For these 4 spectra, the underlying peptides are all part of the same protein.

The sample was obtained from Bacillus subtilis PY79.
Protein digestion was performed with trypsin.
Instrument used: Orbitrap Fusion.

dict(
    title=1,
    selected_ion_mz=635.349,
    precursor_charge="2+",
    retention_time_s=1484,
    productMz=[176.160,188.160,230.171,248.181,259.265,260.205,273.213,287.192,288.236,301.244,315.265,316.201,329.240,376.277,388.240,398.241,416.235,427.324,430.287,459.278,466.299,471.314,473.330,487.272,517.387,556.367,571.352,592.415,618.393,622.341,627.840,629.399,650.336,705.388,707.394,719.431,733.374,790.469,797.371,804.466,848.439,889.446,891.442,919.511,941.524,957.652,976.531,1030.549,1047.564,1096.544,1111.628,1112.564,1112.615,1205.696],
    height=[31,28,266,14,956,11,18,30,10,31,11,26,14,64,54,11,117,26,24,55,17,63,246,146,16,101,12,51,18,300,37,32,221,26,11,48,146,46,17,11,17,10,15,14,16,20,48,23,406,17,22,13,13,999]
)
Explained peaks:
mz,ion
376.277,y(1)
473.330,y(2)
287.192,b(1)
416.235,b(2)
487.272,b(3)
650.336,b(4)
797.371,b(5)
556.367,y(3)-CH4SO
719.431,y(4)-CH4SO
790.469,y(5)-CH4SO
919.511,y(6)-CH4SO
733.374,b(5)-CH4SO
388.240,a(2)
459.278,a(3)
622.341,a(4)
230.171,intact tag
Peptide matches:
* [TMT6plex]-GEAYM[Oxidation]PK[TMT6plex] (confidence 0.99)

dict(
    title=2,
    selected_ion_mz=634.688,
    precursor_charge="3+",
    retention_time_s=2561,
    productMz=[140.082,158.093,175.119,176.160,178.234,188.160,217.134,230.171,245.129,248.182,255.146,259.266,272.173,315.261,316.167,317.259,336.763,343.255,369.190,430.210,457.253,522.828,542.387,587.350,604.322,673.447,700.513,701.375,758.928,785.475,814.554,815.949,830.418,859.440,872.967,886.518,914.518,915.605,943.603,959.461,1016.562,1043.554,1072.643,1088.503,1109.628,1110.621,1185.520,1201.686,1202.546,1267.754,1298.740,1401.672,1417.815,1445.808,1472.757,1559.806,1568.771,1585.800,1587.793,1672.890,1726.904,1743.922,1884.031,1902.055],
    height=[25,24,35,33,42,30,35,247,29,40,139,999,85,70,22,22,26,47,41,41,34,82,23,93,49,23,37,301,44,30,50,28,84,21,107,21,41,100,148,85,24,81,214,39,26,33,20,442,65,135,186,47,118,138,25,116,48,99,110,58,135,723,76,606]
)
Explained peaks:
mz,ion
175.119,y(1)
272.173,y(2)
457.253,y(4)
604.322,y(5)
701.375,y(6)
830.418,y(7)
959.461,y(8)
1088.503,y(9)
1202.546,y(10)
1559.806,y(11)
343.255,b(1)
700.513,b(2)
814.554,b(3)
943.603,b(4)
1072.643,b(5)
1201.686,b(6)
1298.740,b(7)
1445.808,b(8)
758.928,b(9)++
815.949,b(10)++
158.093,y(1)-NH3
255.146,y(2)-NH3
369.190,y(3)-NH3
1185.520,y(10)-NH3
315.261,a(1)
915.605,a(4)
1417.815,a(8)
1902.055,p
316.167,internal PFA
430.210,internal PFAN
230.171,intact tag
Peptide matches:
* [TMT6plex]-IK[TMT6plex]NEEEPFANPR (confidence 0.99)

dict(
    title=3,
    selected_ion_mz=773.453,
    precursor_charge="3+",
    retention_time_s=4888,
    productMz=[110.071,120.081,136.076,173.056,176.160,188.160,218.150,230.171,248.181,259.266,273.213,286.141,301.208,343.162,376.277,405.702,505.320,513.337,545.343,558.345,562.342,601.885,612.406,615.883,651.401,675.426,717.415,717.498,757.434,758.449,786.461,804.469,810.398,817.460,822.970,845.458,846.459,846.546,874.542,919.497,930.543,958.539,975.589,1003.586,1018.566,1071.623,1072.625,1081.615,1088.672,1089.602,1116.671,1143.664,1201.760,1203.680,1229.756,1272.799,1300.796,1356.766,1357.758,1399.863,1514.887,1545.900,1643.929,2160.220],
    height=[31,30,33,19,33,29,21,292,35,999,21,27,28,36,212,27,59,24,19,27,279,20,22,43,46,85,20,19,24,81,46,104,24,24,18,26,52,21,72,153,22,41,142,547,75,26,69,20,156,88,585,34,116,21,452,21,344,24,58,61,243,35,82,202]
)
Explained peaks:
mz,ion
376.277,y(1)
505.320,y(2)
562.342,y(3)
675.426,y(4)
804.469,y(5)
919.497,y(6)
1018.566,y(7)
1089.602,y(8)
301.208,b(1)
874.542,b(4)
1003.586,b(5)
1116.671,b(6)
1229.756,b(7)
1300.796,b(8)
1399.863,b(9)
1514.887,b(10)
1643.929,b(11)
786.461,y(5)-H2O
273.213,a(1)
717.498,a(3)
846.546,a(4)
975.589,a(5)
1088.672,a(6)
1201.760,a(7)
1272.799,a(8)
286.141,internal AVD
230.171,intact tag
Peptide matches:
* [TMT6plex]-ASK[TMT6plex]EELLAVDEIGEK[TMT6plex] (confidence 0.99)

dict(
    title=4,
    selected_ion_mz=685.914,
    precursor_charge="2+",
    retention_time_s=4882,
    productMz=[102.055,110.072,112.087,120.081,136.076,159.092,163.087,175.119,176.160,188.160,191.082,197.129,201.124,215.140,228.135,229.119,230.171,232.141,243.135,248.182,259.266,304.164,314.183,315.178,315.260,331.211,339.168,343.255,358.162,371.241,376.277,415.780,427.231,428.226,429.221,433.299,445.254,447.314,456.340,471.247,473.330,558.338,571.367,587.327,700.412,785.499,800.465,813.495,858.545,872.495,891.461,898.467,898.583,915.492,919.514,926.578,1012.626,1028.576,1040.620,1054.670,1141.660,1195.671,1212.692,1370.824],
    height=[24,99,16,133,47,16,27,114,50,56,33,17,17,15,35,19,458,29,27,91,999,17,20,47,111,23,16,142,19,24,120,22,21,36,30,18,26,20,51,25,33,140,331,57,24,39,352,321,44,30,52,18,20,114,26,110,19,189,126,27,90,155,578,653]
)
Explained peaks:
mz,ion
175.119,y(1)
232.141,y(2)
331.211,y(3)
445.254,y(4)
558.338,y(5)
800.465,y(7)
915.492,y(8)
1028.576,y(9)
343.255,b(1)
456.340,b(2)
571.367,b(3)
813.495,b(5)
926.578,b(6)
1040.620,b(7)
314.183,y(3)-NH3
428.226,y(4)-NH3
898.467,y(8)-NH3
315.260,a(1)
785.499,a(5)
898.583,a(6)
1012.626,a(7)
1370.824,p
358.162,internal DIE
471.247,internal LDIE
102.055,immonium E
112.087,immonium R-NH3
230.171,intact tag
Peptide matches:
* [TMT6plex]-LLDIELNVGR (confidence 0.99)

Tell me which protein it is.
DNA ligase (ligA, O31498).

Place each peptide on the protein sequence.
GEAYMPK (169-175), IKNEEEPFANPR (186-197), LLDIELNVGR (320-329), ASKEELLAVDEIGEK (536-550).

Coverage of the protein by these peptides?
Out of 668 residues, 44; that is 7%.